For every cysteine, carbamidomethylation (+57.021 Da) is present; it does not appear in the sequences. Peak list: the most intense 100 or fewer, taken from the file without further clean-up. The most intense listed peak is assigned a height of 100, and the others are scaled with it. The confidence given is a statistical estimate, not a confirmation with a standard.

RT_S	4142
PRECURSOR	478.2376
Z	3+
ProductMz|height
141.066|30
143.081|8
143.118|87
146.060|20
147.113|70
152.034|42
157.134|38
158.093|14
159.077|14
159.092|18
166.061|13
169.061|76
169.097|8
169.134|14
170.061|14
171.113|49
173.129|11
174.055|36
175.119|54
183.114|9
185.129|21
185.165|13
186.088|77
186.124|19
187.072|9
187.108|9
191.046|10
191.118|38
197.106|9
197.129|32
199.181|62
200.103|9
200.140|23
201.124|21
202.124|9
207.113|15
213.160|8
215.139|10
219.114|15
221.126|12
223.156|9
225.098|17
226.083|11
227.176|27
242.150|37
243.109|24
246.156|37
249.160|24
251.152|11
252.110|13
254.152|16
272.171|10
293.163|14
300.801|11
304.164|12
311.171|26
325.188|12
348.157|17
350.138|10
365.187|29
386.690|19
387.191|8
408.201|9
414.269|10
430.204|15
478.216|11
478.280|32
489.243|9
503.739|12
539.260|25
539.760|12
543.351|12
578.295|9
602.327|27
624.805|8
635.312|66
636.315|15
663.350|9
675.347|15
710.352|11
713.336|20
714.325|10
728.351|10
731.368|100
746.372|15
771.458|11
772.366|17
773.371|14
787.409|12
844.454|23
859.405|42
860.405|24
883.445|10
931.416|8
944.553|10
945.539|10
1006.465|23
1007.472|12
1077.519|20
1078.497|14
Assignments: 147.113 y1+, 158.093 a2+, 159.092 imm W, 169.061 b2-NH3+, 186.088 b2+, 225.098 b3-H2O+, 226.083 b3-NH3+, 242.150 internal GIA, 243.109 b3+, 348.157 y2-NH3+, 365.187 y2+, 386.690 y6++, 387.191 y6++ isotope, 408.201 internal HGNV, 430.204 y7++, 503.739 y8++, 539.260 y9++, 539.760 y9++ isotope, 578.295 y4+, 635.312 y5+, 636.315 y5+ isotope, 772.366 y6+, 773.371 y6+ isotope, 859.405 y7+, 860.405 y7+ isotope, 1006.465 y8+, 1007.472 y8+ isotope, 1077.519 y9+
What it could be:
1) GQGIAFSHGNVW[Dioxidation]K (0.90)
Modifications: dioxidation on W12
Monoisotopic mass: 1431.6895 Da
Share of listed intensity explained: 34%
Source protein: Cytochrome P450 2C13, male-specific (Cyp2c13, P20814)
Location: 109-121
Neutral mass: 1431.691 Da

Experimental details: The origin of the sample is Rattus norvegicus. Sample conditions: strain: Sprague-Dawley; material: liver; treatment: disulfiram; dose: 100 mg/kg body weight; medium: standard diet; time: 12 weeks. Digestion enzyme: trypsin. MS/MS on Q Exactive, fragmentation by HCD.